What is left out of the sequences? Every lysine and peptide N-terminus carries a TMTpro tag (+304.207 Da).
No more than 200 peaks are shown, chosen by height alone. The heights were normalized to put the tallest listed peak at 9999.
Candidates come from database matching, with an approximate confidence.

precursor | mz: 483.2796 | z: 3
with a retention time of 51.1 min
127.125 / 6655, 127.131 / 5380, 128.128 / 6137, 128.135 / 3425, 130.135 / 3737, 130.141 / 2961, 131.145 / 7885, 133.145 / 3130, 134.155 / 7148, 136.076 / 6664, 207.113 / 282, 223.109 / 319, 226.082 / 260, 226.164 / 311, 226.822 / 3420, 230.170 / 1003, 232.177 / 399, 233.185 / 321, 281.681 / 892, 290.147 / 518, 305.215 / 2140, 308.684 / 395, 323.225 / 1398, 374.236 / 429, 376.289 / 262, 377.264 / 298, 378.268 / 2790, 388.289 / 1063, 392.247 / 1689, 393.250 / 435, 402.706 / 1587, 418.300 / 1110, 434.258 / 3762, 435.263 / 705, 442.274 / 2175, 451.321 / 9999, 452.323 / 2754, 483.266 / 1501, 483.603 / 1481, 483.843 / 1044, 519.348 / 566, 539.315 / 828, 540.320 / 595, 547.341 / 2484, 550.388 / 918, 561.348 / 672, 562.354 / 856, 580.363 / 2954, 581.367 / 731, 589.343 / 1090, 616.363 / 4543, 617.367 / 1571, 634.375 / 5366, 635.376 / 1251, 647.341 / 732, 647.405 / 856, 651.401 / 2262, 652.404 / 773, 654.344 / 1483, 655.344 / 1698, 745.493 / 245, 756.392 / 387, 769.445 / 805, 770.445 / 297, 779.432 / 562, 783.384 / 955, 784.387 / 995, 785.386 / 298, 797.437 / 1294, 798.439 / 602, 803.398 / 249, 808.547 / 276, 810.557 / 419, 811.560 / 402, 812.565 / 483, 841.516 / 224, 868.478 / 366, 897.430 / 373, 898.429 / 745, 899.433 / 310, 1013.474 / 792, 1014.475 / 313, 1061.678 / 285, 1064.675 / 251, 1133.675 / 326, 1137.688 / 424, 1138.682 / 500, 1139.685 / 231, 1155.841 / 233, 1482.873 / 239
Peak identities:
- reporter ion, 127.13
- reporter ion, 127.13
- reporter ion, 128.13
- reporter ion, 128.14
- reporter ion, 130.14
- reporter ion, 130.14
- reporter ion, 131.15
- reporter ion, 133.15
- reporter ion, 134.16
- imm(Y), 136.08
- y(1)++, 226.16
- y(2)-H2O++, 281.68
- cleaved tag, 305.22
- b(1), 434.26
- b(1) 13C, 435.26
- y(1), 451.32
- y(1) 13C, 452.32
- a(2), 519.35
- b(2), 547.34
- y(2)-H2O, 562.35
- y(2), 580.36
- y(2) 13C, 581.37
- b(3)-H2O, 616.36
- b(3)-H2O 13C, 617.37
- b(3), 634.38
- b(3) 13C, 635.38
- y(3), 651.40
- y(3) 13C, 652.40
- a(4), 769.45
- a(4) 13C, 770.45
- b(4)-H2O, 779.43
- b(4), 797.44
- b(4) 13C, 798.44
- b(5), 868.48
Likeliest peptide: EISYAEK
Est. probability: 0.98
PTMs: only the fixed ones
Mass error: -3.2 ppm
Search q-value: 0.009
Neutral mass: 1446.817 Da

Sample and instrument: Proteolytic enzyme: trypsin. MS used: Orbitrap Fusion Lumos.